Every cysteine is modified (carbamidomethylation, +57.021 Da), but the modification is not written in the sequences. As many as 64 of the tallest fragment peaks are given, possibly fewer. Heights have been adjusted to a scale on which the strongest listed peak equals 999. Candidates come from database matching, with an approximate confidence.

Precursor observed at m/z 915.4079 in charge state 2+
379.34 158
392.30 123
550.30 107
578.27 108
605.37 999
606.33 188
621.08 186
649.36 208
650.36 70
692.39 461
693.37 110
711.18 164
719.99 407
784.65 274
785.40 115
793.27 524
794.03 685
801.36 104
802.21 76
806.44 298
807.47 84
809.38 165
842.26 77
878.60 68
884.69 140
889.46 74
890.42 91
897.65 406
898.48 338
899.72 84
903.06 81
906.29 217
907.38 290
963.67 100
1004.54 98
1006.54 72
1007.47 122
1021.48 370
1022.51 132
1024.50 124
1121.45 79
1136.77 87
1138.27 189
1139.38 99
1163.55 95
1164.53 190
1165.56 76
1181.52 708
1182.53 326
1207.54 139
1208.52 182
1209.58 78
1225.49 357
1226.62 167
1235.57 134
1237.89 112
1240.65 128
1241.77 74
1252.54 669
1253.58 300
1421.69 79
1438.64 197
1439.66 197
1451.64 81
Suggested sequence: MLFWACNTNSPEGFR, 99%
Molecular formula: C81H116N22O23S2; Monoisotopic mass: 1828.8025 Da; Share of listed intensity explained: 71%; Order not shown by the fragments: M1-L2, P11-E12, G13-R15
Marked peaks:
m/z 605.37: y5
m/z 1181.52: y10
m/z 1252.54: y11
m/z 793.27: y13^2
m/z 692.39: y6
m/z 719.99: y12^2
m/z 1021.48: y9
m/z 1225.49: b10
m/z 1182.53: y10 M+1
m/z 1253.58: y11 M+1
m/z 806.44: y7
m/z 907.38: y8
m/z 649.36: b5
m/z 1439.66: y12 M+1
m/z 1438.64: y12
m/z 1164.53: y10-NH3
m/z 606.33: y5 M+1
m/z 1208.52: b10-NH3
m/z 1226.62: b10 M+1
m/z 809.38: b6
m/z 379.34: y3
m/z 1207.54: b10-H2O
m/z 1235.57: y11-NH3
m/z 1022.51: y9 M+1
m/z 1024.50: b8
m/z 392.30: b3
m/z 1007.47: b8-NH3
m/z 693.37: y6 M+1
m/z 578.27: b4
m/z 550.30: a4
m/z 1163.55: y10-H2O
m/z 890.42: y8-NH3
m/z 807.47: y7 M+1
m/z 1451.64: b12
m/z 1121.45: b9-NH3
m/z 1421.69: y12-NH3
m/z 1209.58: b10-NH3 M+1
m/z 1165.56: y10-NH3 M+1
m/z 889.46: y8-H2O
m/z 1006.54: b8-H2O
m/z 650.36: b5 M+1

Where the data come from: This sample is of Magallana gigas origin. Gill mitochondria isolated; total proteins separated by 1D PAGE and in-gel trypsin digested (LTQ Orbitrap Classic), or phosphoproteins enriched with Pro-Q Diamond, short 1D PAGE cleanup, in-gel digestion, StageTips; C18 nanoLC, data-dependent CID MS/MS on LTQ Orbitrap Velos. Sample details: material: gill mitochondria; extract: phosphoprotein-enriched mitochondrial proteins. Proteolysis: trypsin. Fragment m/z values are accurate only to about 0.5.